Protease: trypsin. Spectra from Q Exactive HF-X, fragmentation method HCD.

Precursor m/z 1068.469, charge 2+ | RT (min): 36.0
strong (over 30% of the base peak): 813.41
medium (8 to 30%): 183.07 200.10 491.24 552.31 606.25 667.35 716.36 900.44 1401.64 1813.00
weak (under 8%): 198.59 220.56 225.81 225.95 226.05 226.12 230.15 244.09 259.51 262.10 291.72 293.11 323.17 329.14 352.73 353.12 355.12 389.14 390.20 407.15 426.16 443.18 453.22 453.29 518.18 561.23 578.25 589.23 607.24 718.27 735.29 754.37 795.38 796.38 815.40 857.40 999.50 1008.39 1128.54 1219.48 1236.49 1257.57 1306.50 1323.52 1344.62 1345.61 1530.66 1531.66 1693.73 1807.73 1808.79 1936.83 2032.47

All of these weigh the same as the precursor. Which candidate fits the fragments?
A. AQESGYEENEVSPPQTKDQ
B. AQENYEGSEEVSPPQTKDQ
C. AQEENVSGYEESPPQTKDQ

Option B, AQENYEGSEEVSPPQTKDQ. Matched b and y ions: 14 for A, 21 for B and 11 for C.

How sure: 99%
Peaks accounted for: 183.07 is b2-NH3 | 200.10 is b2 | 226.12 is internal PQ | 230.15 is internal TK | 244.09 is y2-H2O | 262.10 is y2 | 293.11 is internal YE | 323.17 is internal PPQ | 329.14 is b3 | 389.14 is internal ENY-H2O | 390.20 is y3 | 407.15 is internal ENY | 426.16 is b4-NH3 | 443.18 is b4 | 491.24 is y4 | 578.25 is a5 | 589.23 is b5-NH3 | 606.25 is b5 | 716.36 is y6 | 718.27 is b6-NH3 | 735.29 is b6 | 796.38 is y7-NH3 | 813.41 is y7 | 900.44 is y8 | 999.50 is y9 | 1008.39 is b9 | 1128.54 is y10 | 1219.48 is b11-NH3 | 1236.49 is b11 | 1306.50 is b12-NH3 | 1323.52 is b12 | 1344.62 is y12 | 1345.61 is y12 isotope | 1401.64 is y13 | 1530.66 is y14 | 1531.66 is y14 isotope | 1693.73 is y15 | 1936.83 is y17